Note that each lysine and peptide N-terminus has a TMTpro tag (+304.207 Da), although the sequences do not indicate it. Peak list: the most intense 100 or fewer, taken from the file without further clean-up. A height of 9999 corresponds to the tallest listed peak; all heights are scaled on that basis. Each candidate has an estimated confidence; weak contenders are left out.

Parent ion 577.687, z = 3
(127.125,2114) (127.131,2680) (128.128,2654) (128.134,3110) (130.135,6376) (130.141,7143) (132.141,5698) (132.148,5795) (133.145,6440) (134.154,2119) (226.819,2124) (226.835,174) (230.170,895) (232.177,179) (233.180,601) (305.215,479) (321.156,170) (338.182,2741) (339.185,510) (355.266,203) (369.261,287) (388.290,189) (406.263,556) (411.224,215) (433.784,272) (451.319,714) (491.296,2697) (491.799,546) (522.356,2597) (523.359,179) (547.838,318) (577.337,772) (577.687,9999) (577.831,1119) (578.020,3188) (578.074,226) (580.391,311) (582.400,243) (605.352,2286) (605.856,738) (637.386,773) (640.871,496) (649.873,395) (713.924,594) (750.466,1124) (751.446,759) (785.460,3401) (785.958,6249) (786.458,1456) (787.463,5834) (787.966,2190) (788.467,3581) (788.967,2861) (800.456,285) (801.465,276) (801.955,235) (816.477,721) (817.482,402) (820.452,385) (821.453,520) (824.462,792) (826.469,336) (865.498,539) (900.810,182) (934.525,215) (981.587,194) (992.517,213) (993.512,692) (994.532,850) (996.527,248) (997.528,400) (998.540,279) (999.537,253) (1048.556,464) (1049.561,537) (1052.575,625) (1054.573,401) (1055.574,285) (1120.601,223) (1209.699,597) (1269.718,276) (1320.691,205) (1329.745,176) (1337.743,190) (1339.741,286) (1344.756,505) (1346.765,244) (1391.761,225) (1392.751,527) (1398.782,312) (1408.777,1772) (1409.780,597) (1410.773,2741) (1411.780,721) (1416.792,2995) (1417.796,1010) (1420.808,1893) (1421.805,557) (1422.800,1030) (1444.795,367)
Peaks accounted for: precursor+++ = 577.687; reporter ion = 130.141; reporter ion = 133.145; reporter ion = 130.135; reporter ion = 132.148; reporter ion = 132.141; precursor+++ isotope = 578.020; reporter ion = 128.134; b3++ = 491.296; reporter ion = 127.131; reporter ion = 128.128; y2+ = 522.356; b5++ = 605.352; reporter ion = 134.154; reporter ion = 127.125; y4+ = 750.466; y6+ = 994.532; y3+ = 637.386; b5++ isotope = 605.856; y1+ = 451.319; b5+ = 1209.699; b3++ isotope = 491.799; y5+ = 865.498; b6++ = 640.871; cleaved tag = 305.215; b4++ = 547.838; b1++ = 369.261; b2++ = 433.784; b3+ = 981.587; y2+ isotope = 523.359
First choice: KEDLDAK - almost certain, 99%
Mods: only the fixed ones; Formula: C58[13C]21H134N12[15N]6O23; Theoretical neutral mass: 1730.0396 Da; Matched intensity: 53%; Protein match: Trigger factor (tig, Q6MH01); Protein positions: 371-377; Protein's organism: Bdellovibrio bacteriovorus; Neutral mass: 1730.039 Da

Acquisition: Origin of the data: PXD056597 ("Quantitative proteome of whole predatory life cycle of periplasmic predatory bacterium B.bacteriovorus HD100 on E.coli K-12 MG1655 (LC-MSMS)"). Sample organism: Bdellovibrio bacteriovorus HD100. The sample: strain: HD100 and K-12 MG1655; material: cell pellet; genotype: wild type; medium: Ca/HEPES buffer. The protease used was trypsin. Acquisition was done on Orbitrap Fusion Lumos.